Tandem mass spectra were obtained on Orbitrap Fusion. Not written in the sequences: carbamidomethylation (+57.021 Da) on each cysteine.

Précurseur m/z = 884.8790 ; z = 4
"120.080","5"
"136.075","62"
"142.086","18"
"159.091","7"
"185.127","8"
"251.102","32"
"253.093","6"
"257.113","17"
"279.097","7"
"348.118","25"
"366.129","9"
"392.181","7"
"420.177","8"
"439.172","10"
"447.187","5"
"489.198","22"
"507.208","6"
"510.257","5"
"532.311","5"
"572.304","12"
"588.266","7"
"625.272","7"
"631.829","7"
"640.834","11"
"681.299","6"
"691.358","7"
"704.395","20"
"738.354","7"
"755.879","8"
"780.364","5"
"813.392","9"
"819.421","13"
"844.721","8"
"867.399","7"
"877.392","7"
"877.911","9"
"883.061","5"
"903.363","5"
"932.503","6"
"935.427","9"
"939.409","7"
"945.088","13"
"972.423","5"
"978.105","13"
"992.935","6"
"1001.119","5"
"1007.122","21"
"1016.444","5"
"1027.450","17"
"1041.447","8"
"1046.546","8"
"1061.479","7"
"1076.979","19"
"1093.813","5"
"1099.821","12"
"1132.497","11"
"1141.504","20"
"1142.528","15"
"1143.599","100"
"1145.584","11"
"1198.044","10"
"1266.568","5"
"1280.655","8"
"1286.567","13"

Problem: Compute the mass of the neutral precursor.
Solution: (m/z − 1.00728) × 4 = 3535.487 Da.

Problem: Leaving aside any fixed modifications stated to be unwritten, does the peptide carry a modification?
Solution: Yes, specifically acetylation on the N-terminus, phosphorylation on S12 and a heavy SILAC label on R29.

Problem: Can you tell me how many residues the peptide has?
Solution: A total of 29 residues.

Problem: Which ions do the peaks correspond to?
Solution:
120.08	imm F
136.08	imm Y
142.09	b_1
159.09	imm W
185.13	y_1
251.10	int YS
253.09	int DH
257.11	b_2
279.10	int DY
348.12	int DYS-H2O
366.13	int DYS
392.18	a_3
420.18	b_3
439.17	int WDH
489.20	b_4-H2O
507.21	b_4
532.31	y_4
572.30	y_10²⁺
588.27	b_5-H2O
631.83	y_11-H2O²⁺
640.83	y_11²⁺
691.36	y_12²⁺
704.40	y_6
755.88	y_13²⁺
813.39	y_14²⁺
819.42	y_7
877.91	y_15²⁺
932.50	y_8
935.43	y_16²⁺
992.94	y_17²⁺
1027.45	y_18-H3PO4²⁺
1046.55	y_9
1076.98	y_19-H3PO4²⁺
1141.50	y_20-H3PO4²⁺
1143.60	y_10
1198.04	y_21-H3PO4²⁺
1266.57	y_22-H3PO4²⁺
1280.66	y_11
1286.57	b_10

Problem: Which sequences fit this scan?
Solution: (+42.01)-VDYSVWDHIEVS(+79.97)DDEDETHPNIDTASLFR(+10.01)
Est. probability: 0.99
Next best: -

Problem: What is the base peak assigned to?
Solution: m/z 1143.599 is y_10: the last 10 residues (PNIDTASLFR), charge 1+.